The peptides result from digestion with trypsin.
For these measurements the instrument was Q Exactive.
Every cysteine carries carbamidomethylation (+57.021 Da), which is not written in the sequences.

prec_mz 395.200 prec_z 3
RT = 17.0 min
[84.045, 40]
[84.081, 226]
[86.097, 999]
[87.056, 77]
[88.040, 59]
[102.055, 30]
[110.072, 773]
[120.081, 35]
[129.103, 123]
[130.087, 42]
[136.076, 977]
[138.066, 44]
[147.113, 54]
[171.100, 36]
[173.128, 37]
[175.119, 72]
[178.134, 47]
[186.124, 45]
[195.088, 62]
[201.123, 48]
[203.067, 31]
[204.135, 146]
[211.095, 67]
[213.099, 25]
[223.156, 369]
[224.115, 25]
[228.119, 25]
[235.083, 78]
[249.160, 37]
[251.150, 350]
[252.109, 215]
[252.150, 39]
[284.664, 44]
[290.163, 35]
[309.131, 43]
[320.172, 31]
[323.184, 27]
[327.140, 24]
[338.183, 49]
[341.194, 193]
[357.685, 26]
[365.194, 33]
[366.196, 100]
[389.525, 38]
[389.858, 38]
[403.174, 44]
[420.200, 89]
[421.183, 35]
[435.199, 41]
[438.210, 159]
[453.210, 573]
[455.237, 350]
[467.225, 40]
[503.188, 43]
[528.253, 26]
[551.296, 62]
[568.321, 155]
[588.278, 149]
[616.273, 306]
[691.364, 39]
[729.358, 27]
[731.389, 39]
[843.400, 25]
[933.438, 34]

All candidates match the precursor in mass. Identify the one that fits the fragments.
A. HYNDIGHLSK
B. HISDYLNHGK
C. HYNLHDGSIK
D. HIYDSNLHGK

HISDYLNHGK, option B.

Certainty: high
Peak assignments: Imm-K-NH3 84.08 | Imm-L/I 86.10 | Imm-N 87.06 | Imm-D 88.04 | Imm-H 110.07 | y1-H2O 129.10 | y1-NH3 130.09 | Imm-Y 136.08 | y1 147.11 | y3(2+) 171.10 | int IS-CO 173.13 | y2-H2O 186.12 | int HG 195.09 | int IS 201.12 | int SD 203.07 | y2 204.14 | a2 223.16 | int NH-CO 224.12 | y4(2+) 228.12 | b2 251.15 | int NH 252.11 | b2 isotope 252.15 | y5(2+) 284.66 | int NHG 309.13 | b3-H2O 320.17 | y3-H2O 323.18 | b3 338.18 | y3 341.19 | y6-NH3(2+) 357.69 | int LNH 365.19 | y6(2+) 366.20 | parent-NH3(3+) 389.53 | parent-NH3(3+) isotope 389.86 | b4-H2O 435.20 | y4-NH3 438.21 | b4 453.21 | y4 455.24 | y8(2+) 467.23 | int YLNH 528.25 | y5-NH3 551.30 | y5 568.32 | a5 588.28 | b5 616.27 | b6 729.36 | y6 731.39 | b7 843.40 | y8 933.44